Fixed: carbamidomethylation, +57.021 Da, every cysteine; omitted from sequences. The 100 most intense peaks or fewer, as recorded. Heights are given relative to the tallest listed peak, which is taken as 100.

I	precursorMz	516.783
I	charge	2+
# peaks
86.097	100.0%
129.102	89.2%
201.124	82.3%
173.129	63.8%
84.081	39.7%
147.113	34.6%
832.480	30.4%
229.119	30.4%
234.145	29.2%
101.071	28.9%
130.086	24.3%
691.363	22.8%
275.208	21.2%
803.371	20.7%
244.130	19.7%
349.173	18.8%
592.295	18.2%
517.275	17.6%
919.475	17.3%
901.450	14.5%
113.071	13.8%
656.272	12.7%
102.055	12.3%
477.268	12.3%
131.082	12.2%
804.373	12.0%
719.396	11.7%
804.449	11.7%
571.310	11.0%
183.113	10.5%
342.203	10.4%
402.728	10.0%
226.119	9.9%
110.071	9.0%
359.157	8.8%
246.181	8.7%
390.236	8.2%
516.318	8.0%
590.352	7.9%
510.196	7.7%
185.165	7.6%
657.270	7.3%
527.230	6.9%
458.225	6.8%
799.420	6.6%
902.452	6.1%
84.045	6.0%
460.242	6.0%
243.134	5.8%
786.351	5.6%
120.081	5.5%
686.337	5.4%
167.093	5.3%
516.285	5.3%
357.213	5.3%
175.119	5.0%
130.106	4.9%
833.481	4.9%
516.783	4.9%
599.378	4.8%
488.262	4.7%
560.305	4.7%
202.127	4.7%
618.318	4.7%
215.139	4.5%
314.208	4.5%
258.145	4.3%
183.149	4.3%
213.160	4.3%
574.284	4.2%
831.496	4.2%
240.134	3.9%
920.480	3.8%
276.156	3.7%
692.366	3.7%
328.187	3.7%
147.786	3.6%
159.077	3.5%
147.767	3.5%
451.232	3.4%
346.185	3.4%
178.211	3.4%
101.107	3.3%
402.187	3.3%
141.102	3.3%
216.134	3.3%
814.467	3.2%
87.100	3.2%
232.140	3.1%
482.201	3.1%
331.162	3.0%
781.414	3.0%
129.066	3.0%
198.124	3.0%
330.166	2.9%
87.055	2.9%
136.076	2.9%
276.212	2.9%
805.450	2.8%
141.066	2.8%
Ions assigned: imm(K-NH3) = 84.081, imm(L/I) = 86.097, imm(L/I)+i = 87.100, imm(K) = 101.107, y(1)-H2O = 129.102, y(1)-NH3 = 130.086, y(1)-H2O+i = 130.106, y(1) = 147.113, a(2) = 201.124, a(2)+i = 202.127, b(2) = 229.119, y(2) = 275.208, y(2)+i = 276.212, a(3) = 314.208, N(deam)LV internal = 328.187, SDK internal = 331.162, b(3) = 342.203, y(6)^2 = 346.185, y(3) = 390.236, y(7)^2 = 402.728, y(8)-H2O^2 = 451.232, y(8)^2 = 460.242, y(4) = 477.268, parent^2 = 516.783, y(5)-H2O = 574.284, y(5) = 592.295, y(6) = 691.363, y(6)+i = 692.366, y(7) = 804.449, y(7)+i = 805.450, y(8) = 919.475, y(8)+i = 920.480
Call: LN(deam)LVN(deam)SDKK
Chance of being right: 0.99
Chemical formula: C44H77N11O17
Precursor neutral mass: 1031.551 Da

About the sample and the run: organism=Borreliella burgdorferi. Experimental condition: run type: fraction series; strain: B31-5A4; extract: total proteome, high pH reversed-phase fractionation; fraction: fraction 11.